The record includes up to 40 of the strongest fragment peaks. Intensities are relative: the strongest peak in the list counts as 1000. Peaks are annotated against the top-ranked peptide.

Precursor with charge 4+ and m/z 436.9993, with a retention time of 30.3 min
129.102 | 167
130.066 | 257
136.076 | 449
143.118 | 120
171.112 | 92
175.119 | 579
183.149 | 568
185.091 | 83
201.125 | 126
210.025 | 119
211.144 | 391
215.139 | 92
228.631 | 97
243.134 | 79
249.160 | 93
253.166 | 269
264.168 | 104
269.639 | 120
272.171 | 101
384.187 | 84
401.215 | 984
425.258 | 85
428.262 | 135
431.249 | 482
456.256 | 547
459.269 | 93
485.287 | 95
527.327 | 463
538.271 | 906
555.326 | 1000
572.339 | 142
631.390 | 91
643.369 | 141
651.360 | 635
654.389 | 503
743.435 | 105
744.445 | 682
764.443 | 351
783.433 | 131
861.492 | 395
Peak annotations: 175.119 = y1, 401.215 = y3, 538.271 = y4, 269.639 = y4++, 651.360 = y5, 764.443 = y6, 861.492 = y7, 431.249 = y7++, 171.112 = b1, 456.256 = b3, 228.631 = b3++, 555.326 = b4, 654.389 = b5, 783.433 = b6, 384.187 = y3-NH3, 143.118 = a1, 428.262 = a3, 527.327 = a4, 183.149 = int PL-CO, 211.144 = int PL
Proposed peptides:
#1 (cam)-LREVVETPLLHPER (50%)
#2 LRE(cam)VVETPLLHPER (40%)
The fragments leave the site open.
Protein: 26S proteasome regulatory subunit 7 (PSMC2, P35998); Position in protein: 187-200; Taxon: Homo sapiens; Observed mass: 1743.968 Da

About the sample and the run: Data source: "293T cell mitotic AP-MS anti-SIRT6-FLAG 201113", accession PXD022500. This sample is of Homo sapiens origin. Conditions of this sample: strain: HEK293T; material: cells; treatment: paclitaxel (mitotic arrest); time: mitosis; medium: DMEM with 10% fetal bovine serum; extract: anti-FLAG immunoprecipitation, in-gel digest. Protein digestion was performed with trypsin. Mass spectrometer: Q Exactive HF. Fragmentation method: HCD.